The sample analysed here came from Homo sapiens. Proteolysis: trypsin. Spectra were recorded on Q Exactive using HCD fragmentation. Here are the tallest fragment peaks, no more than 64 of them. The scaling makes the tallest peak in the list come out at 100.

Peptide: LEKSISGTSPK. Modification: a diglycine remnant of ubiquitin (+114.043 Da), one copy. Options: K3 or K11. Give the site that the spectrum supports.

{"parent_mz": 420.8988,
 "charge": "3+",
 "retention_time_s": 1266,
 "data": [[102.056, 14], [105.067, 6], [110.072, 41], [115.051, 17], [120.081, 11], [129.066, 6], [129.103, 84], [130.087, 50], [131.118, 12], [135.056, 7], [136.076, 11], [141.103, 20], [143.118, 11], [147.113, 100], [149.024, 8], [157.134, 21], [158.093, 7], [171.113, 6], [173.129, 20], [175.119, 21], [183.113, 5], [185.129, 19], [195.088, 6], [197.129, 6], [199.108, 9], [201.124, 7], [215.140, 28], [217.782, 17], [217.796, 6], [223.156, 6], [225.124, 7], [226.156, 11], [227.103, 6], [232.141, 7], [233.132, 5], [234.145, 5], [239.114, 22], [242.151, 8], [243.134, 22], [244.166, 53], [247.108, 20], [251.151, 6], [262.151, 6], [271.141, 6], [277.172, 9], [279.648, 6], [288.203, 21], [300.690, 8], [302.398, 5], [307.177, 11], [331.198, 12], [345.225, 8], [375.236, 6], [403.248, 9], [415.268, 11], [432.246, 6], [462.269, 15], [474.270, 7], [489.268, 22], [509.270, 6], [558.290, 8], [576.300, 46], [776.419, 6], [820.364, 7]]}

The site is K3: LEK[+114.0429]SISGTSPK. There is a fit between y1 at 147.113, y2 at 244.166 and y6 at 576.300 and K3, and none between y1 at 147.113, y2 at 244.166 and y6 at 576.300 and K11.

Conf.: 0.99
Peak assignments:
Imm-E 102.06
y1-H2O 129.10
y1-NH3 130.09
y1 147.11
a2 215.14
b2-H2O 225.12
y2-H2O 226.16
b2 243.13
y2 244.17
y6-H2O++ 279.65
y3 331.20
y4 432.25
y5 489.27
b9++ 509.27
y6-H2O 558.29
y6 576.30
y8 776.42